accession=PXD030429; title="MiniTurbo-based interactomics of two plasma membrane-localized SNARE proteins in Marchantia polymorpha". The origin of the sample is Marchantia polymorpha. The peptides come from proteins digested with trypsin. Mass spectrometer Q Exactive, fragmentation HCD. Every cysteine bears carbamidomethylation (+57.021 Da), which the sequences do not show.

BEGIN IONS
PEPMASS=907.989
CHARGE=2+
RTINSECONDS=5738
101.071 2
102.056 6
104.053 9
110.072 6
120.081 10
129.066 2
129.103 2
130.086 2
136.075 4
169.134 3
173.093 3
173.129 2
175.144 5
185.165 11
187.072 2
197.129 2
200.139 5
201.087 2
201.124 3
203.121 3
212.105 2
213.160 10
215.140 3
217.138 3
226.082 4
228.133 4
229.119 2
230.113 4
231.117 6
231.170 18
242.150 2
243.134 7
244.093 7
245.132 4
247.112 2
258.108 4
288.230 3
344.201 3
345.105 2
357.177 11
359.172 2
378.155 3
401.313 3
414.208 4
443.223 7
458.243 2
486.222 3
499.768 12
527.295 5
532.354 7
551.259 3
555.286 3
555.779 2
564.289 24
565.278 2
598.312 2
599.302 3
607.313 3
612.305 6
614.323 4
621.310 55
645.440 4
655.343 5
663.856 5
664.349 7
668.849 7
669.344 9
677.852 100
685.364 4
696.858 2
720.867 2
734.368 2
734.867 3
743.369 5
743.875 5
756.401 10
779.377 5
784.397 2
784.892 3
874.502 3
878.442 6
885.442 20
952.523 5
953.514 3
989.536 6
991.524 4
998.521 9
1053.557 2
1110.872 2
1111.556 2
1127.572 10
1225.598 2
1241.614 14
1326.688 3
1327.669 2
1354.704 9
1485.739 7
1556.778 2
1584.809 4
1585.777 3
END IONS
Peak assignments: y2 231.170 | b4 414.208 | b5 527.295 | b6 614.323 | b7 685.364 | b8 756.401 | b9 885.442 | b9++ 443.223 | b10 998.521 | b10++ 499.768 | b11 1127.572 | b11++ 564.289 | b12 1241.614 | b12++ 621.310 | b13 1354.704 | b13++ 677.852 | b14 1485.739 | b14++ 743.369 | b15 1584.809 | y2-H2O 213.160 | b11-H2O++ 555.286 | b11-NH3++ 555.779 | b12-H2O++ 612.305 | b13-H2O++ 668.849 | b13-NH3++ 669.344 | b14-H2O++ 734.368 | b15-NH3++ 784.397 | int. AG-CO 101.071 | int. AG 129.066 | int. AE-CO 173.093 | int. LS-CO 173.129 | int. GE 187.072 | int. NL-CO 200.139 | int. AE 201.087 | int. LS 201.124 | int. MV-CO 203.121 | int. SAA-H2O 212.105 | int. EL-CO 215.140 | int. LM-CO 217.138 | int. EN-H2O 226.082 | int. NL 228.133 | int. SAA 230.113 | int. MV 231.117 | int. EL 243.134 | int. EN 244.093 | int. LM 245.132 | int. AGE 258.108 | int. LMV 344.201 | int. LEN 357.177 | int. NLM 359.172 | int. NLMV 458.243 | int. ELEN 486.222 | imm. E 102.056 | imm. M 104.053 | b14-H2O++ isotope 734.867 | b14++ isotope 743.875 | b15-NH3++ isotope 784.892
Putative IDs: {"RAGELSAAELENLMVIV": "99%"}
PTMs: none | Molecular formula: C78H135N21O26S | Share of listed intensity explained: 75% | Backbone bonds with an ion: 12 of 16 | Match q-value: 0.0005 | Order taken from the database: R1-E4, I16-V17